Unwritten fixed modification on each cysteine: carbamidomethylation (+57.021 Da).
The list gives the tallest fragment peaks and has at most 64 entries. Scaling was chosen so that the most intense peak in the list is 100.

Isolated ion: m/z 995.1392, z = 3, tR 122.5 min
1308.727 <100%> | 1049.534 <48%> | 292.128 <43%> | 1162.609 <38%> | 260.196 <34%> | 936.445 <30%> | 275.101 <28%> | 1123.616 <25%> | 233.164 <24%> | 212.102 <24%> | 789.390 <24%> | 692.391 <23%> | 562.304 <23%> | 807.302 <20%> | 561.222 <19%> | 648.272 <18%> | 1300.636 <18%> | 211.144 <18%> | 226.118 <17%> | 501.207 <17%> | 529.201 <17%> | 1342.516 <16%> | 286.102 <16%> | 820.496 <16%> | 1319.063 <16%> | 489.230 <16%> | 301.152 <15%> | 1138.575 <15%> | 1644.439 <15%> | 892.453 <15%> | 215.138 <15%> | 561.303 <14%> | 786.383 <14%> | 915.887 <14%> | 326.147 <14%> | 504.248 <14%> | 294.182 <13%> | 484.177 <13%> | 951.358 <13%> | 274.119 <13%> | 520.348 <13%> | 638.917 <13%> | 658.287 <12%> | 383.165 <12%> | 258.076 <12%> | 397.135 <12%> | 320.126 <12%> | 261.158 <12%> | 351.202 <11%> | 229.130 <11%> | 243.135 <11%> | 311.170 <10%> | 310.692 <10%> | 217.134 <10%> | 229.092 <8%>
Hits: {"YQTDCAPNNGYFMIPLYDKGDFILK": "90%"}
Monoisotopic mass: 2982.3932 Da; Error: +0.9 ppm; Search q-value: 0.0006; Stretches of unproven order: Y1-Q2, T3-I14, P15-D18, G20-D21, F22-I23, L24-K25
Ions assigned: 1308.73 y11, 292.13 b2, 260.20 y2, 275.10 b2-NH3, 692.39 y6, 820.50 y7, 489.23 PLYD internal, 301.15 DKG internal, 326.15 PNN internal, 274.12 b2-H2O, 520.35 y4, 383.17 PNNG internal

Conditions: The sample analysed here came from Homo sapiens. Conditions of this sample: strain: MO3.13 oligodendroglial cell line; material: cells; treatment: untreated control; medium: DMEM high glucose with 10% FBS. Digest: trypsin. The instrument in this experiment was Q Exactive; ions were fragmented by HCD.